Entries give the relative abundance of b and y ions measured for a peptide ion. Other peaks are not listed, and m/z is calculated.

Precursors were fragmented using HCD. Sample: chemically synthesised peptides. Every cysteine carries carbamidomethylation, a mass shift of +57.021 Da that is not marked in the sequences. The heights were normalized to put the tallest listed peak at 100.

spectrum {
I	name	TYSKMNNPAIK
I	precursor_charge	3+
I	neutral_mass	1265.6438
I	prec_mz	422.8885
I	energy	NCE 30
787.4131 ... 74 "y7"
656.3726 ... 21 "y6"
583.3054 ... 19 "y10^2+"
542.3297 ... 6 "y5"
501.7737 ... 70 "y9^2+"
458.2577 ... 21 "y8^2+"
428.2867 ... 58 "y4"
331.2340 ... 6 "y3"
265.1183 ... 17 "b2"
260.1969 ... 32 "y2"
214.6470 ... 15 "y4^2+"
147.1128 ... 100 "y1"
}

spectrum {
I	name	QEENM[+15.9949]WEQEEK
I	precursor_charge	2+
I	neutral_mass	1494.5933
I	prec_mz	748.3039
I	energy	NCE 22
1367.5420 ... 5 "y10"
1349.4950 ... 8 "b10"
1238.4994 ... 43 "y9"
1220.4524 ... 10 "b9"
1109.4568 ... 31 "y8"
1091.4098 ... 7 "b8"
995.4139 ... 32 "y7"
963.3513 ... 11 "b7"
848.3785 ... 100 "y6"
834.3087 ... 8 "b6"
684.2747 ... 5 "y10^2+"
662.2991 ... 83 "y5"
648.2294 ... 10 "b5"
619.7534 ... 24 "y9^2+"
555.2321 ... 37 "y8^2+"
533.2566 ... 81 "y4"
501.1940 ... 4 "b4"
498.2106 ... 6 "y7^2+"
405.1980 ... 49 "y3"
387.1510 ... 14 "b3"
276.1554 ... 53 "y2"
258.1085 ... 40 "b2"
147.1128 ... 38 "y1"
}

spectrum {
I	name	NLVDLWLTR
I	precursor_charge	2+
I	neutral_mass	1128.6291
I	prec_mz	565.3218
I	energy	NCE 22
1015.5935 ... 1 "y8"
955.5247 ... 1 "b8"
902.5094 ... 100 "y7"
854.4771 ... 2 "b7"
803.4410 ... 70 "y6"
741.3930 ... 2 "b6"
688.4141 ... 10 "y5"
575.3300 ... 18 "y4"
555.3137 ... 5 "b5"
508.3004 ... 4 "y8^2+"
451.7584 ... 2 "y7^2+"
442.2296 ... 5 "b4"
389.2507 ... 9 "y3"
327.2027 ... 28 "b3"
276.1666 ... 6 "y2"
228.1343 ... 50 "b2"
175.1190 ... 2 "y1"
}

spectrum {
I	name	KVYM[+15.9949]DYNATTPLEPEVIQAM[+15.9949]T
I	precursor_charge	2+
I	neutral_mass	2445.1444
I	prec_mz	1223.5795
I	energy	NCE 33
1542.7145 ... 22 "b13"
1413.6719 ... 11 "b12"
1243.6239 ... 29 "y11"
1203.5350 ... 93 "b10"
1102.4874 ... 32 "b9"
1090.5326 ... 5 "b19^2+"
1033.4871 ... 7 "y9"
1001.4397 ... 31 "b8"
934.4427 ... 6 "b16^2+"
930.4026 ... 24 "b7"
904.4445 ... 100 "y8"
884.9086 ... 6 "b15^2+"
820.3873 ... 5 "b14^2+"
816.3597 ... 19 "b6"
771.8609 ... 16 "b13^2+"
707.3396 ... 6 "b12^2+"
678.3491 ... 10 "y6"
653.2963 ... 25 "b5"
579.2807 ... 44 "y5"
538.2694 ... 11 "b4"
466.1966 ... 63 "y4"
391.2340 ... 4 "b3"
338.1380 ... 99 "y3"
267.1009 ... 97 "y2"
228.1707 ... 4 "b2"
}

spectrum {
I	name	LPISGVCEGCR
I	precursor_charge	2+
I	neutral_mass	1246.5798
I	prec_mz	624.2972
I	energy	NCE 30
1134.5031 ... 9 "y10"
1037.4503 ... 38 "y9"
924.3662 ... 100 "y8"
856.4233 ... 1 "b8"
837.3342 ... 30 "y7"
780.3127 ... 8 "y6"
727.3807 ... 1 "b7"
681.2443 ... 21 "y5"
567.7552 ... 96 "y10^2+"
567.3501 ... 3 "b6"
521.2137 ... 4 "y4"
519.2288 ... 3 "y9^2+"
468.2816 ... 2 "b5"
462.6867 ... 2 "y8^2+"
419.1707 ... 1 "y7^2+"
411.2602 ... 7 "b4"
392.1711 ... 7 "y3"
390.6600 ... 1 "y6^2+"
341.1258 ... 1 "y5^2+"
335.1496 ... 1 "y2"
324.2282 ... 8 "b3"
211.1441 ... 48 "b2"
175.1190 ... 2 "y1"
}

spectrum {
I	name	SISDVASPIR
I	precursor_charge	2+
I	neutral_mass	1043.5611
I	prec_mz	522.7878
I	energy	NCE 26
844.4523 ... 100 "y8"
757.4203 ... 15 "y7"
642.3933 ... 14 "y6"
543.3250 ... 43 "y5"
502.2508 ... 5 "b5"
472.2878 ... 18 "y4"
403.1823 ... 7 "b4"
385.2558 ... 8 "y3"
288.1554 ... 2 "b3"
201.1234 ... 30 "b2"
175.1190 ... 2 "y1"
}

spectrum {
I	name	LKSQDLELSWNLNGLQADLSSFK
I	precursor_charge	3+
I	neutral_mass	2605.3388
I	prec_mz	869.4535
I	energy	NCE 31
1427.7529 ... 4 "b12"
1406.7274 ... 10 "y13"
1314.6688 ... 20 "b11"
1292.6844 ... 19 "y12"
1200.6259 ... 10 "b10"
1179.6005 ... 74 "y11"
1065.5575 ... 76 "y10"
1014.5466 ... 34 "b9"
1008.5360 ... 23 "y9"
927.5146 ... 33 "b8"
895.4520 ... 100 "y8"
856.4543 ... 4 "b15^2+"
814.4305 ... 35 "b7"
799.9123 ... 11 "b14^2+"
796.9070 ... 2 "y14^2+"
771.4016 ... 4 "b13^2+"
767.3934 ... 95 "y7"
714.3801 ... 15 "b12^2+"
696.3563 ... 43 "y6"
685.3879 ... 20 "b6"
657.8381 ... 18 "b11^2+"
646.8459 ... 3 "y12^2+"
600.8166 ... 3 "b10^2+"
590.3038 ... 4 "y11^2+"
581.3293 ... 39 "y5"
572.3038 ... 21 "b5"
507.7769 ... 4 "b9^2+"
504.7717 ... 3 "y9^2+"
468.2453 ... 52 "y4"
457.2769 ... 4 "b4"
448.2296 ... 4 "y8^2+"
407.7189 ... 2 "b7^2+"
381.2133 ... 35 "y3"
329.2183 ... 4 "b3"
294.1812 ... 19 "y2"
242.1863 ... 24 "b2"
229.1421 ... 1 "b4^2+"
147.1128 ... 16 "y1"
}

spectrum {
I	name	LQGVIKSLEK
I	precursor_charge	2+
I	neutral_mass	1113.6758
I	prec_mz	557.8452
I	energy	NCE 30
1001.5990 ... 8 "y9"
968.5775 ... 5 "b9"
873.5404 ... 100 "y8"
816.5189 ... 7 "y7"
717.4505 ... 23 "y6"
604.3665 ... 11 "y5"
511.3239 ... 2 "b5"
501.3031 ... 24 "y9^2+"
476.2715 ... 10 "y4"
437.2738 ... 10 "y8^2+"
398.2398 ... 8 "b4"
299.1714 ... 11 "b3"
276.1554 ... 3 "y2"
242.1499 ... 38 "b2"
147.1128 ... 15 "y1"
}

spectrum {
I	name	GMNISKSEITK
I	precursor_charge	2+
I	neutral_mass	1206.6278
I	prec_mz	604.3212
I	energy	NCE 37
1019.5732 ... 17 "y9"
905.5302 ... 11 "y8"
792.4462 ... 69 "y7"
705.4141 ... 22 "y6"
577.3192 ... 23 "y5"
510.2902 ... 11 "y9^2+"
361.2445 ... 12 "y3"
303.1122 ... 49 "b3"
248.1605 ... 34 "y2"
189.0692 ... 31 "b2"
147.1128 ... 100 "y1"
}

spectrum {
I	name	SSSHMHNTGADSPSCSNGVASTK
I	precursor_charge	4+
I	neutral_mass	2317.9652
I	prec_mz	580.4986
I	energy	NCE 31
1212.4698 ... 6 "b12"
1010.4572 ... 6 "y10"
923.4251 ... 15 "y9"
907.8445 ... 5 "b18^2+"
769.8412 ... 5 "y16^2+"
763.3945 ... 39 "y8"
698.7809 ... 13 "b14^2+"
691.2780 ... 5 "b21^3+"
676.3624 ... 26 "y7"
667.2617 ... 9 "b6"
655.2650 ... 7 "b13^2+"
606.7385 ... 100 "b12^2+"
605.5654 ... 5 "b18^3+"
563.2225 ... 41 "b11^2+"
562.3195 ... 46 "y6"
505.7091 ... 10 "b10^2+"
505.2980 ... 12 "y5"
470.1905 ... 4 "b9^2+"
462.2162 ... 8 "y9^2+"
441.6798 ... 6 "b8^2+"
406.2296 ... 39 "y4"
404.8281 ... 4 "b12^3+"
391.1559 ... 4 "b7^2+"
335.1925 ... 18 "y3"
248.1605 ... 10 "y2"
175.0713 ... 3 "b2"
147.1128 ... 12 "y1"
}

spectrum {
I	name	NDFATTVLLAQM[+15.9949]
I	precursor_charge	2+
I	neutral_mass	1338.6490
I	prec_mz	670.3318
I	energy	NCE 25
1046.5516 ... 6 "b10"
862.4305 ... 12 "b8"
591.3171 ... 28 "y5"
549.2303 ... 8 "b5"
478.2330 ... 18 "y4"
448.1827 ... 10 "b4"
377.1456 ... 25 "b3"
365.1489 ... 47 "y3"
294.1118 ... 29 "y2"
230.0771 ... 17 "b2"
166.0532 ... 100 "y1"
}